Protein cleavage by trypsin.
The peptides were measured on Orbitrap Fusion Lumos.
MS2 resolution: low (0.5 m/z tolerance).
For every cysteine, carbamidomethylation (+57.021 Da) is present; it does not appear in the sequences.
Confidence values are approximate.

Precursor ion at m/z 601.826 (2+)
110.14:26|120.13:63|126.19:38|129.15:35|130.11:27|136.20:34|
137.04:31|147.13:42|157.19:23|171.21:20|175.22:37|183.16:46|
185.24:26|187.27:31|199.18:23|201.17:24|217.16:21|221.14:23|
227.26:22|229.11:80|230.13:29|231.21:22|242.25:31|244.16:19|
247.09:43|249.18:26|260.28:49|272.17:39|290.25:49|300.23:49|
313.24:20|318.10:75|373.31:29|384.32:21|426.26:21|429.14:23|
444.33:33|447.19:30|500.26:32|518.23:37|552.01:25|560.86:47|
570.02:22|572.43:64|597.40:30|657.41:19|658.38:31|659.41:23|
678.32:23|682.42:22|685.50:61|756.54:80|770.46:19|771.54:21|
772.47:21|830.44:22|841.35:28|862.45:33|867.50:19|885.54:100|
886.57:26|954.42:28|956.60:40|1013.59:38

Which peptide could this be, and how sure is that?
1. (+42.01)-M(+15.99)GAEAIQALLK, probability 85%

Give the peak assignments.
147.13 -> y1+ | 260.28 -> y2+ | 373.31 -> y3+ | 444.33 -> y4+ | 572.43 -> y5+ | 685.50 -> y6+ | 756.54 -> y7+ | 885.54 -> y8+ | 956.60 -> y9+ | 1013.59 -> y10+ | 247.09 -> b2+ | 318.10 -> b3+ | 447.19 -> b4+ | 518.23 -> b5+ | 830.44 -> b8+ | 129.15 -> y1-H2O+ | 242.25 -> y2-H2O+ | 426.26 -> y4-H2O+ | 229.11 -> b2-H2O+ | 429.14 -> b4-H2O+ | 290.25 -> a3+ | 886.57 -> y8+ isotope

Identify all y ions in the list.
y1, y2, y3, y4, y5, y6, y7, y8, y9 and y10.

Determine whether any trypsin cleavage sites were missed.
No site was missed.